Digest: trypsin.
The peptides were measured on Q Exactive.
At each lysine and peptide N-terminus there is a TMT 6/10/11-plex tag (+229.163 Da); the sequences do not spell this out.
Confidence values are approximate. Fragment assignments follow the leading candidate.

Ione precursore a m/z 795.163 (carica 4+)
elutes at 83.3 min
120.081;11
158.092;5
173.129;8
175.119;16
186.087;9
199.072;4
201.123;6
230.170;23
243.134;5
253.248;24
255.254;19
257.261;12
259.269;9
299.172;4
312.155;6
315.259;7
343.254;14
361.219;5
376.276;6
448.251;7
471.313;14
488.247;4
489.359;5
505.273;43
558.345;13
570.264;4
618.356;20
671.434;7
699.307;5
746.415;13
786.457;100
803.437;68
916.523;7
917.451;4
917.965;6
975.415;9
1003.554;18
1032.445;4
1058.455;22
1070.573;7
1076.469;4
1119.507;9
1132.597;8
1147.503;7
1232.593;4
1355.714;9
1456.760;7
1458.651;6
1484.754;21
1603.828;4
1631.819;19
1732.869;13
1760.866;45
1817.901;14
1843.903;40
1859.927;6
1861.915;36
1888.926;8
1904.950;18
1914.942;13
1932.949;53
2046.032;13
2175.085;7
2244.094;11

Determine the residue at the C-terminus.
Arginine, written R.

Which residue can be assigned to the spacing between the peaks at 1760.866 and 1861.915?
Spacing 101.049 -> threonine (T), residue mass 101.048.

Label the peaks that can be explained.
175.119 → y(1) +R
361.219 → y(3) +SV
448.251 → y(4) +S
505.273 → y(5) +G
618.356 → y(6) +I
746.415 → y(7) +Q
803.437 → y(8) +G
916.523 → y(9) +L
1003.554 → y(10) +S
1132.597 → y(11) +E
343.254 → b(1) +L
471.313 → b(2) +Q
558.345 → b(3) +S
671.434 → b(4) +L
786.457 → b(5) +D
1355.714 → b(10)
1484.754 → b(11) +E
1631.819 → b(12) +F
1760.866 → b(13) +E
1861.915 → b(14) +T
1932.949 → b(15) +A
2046.032 → b(16) +L
2175.085 → b(17) +E
158.092 → y(1)-NH3
488.247 → y(5)-NH3
1843.903 → b(14)-H2O
1914.942 → b(15)-H2O
2244.094 → b(18)-H2O
315.259 → a(1)
1456.760 → a(11)
1603.828 → a(12)
1732.869 → a(13)
1904.950 → a(15)
173.129 → internal SL-CO
186.087 → internal GQ
201.123 → internal SL
243.134 → internal LE
299.172 → internal LGQ
570.264 → internal PSNRD
699.307 → internal PSNRDE
120.081 → Imm-F
230.170 → cleaved tag

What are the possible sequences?
LQSLDPSNRDEFETALESLGQIGSSVR (confidence 0.99)

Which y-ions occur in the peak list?
y1, y3, y4, y5, y6, y7, y8, y9, y10 and y11.

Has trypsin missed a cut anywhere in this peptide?
Yes; the enzyme missed 1, after R9.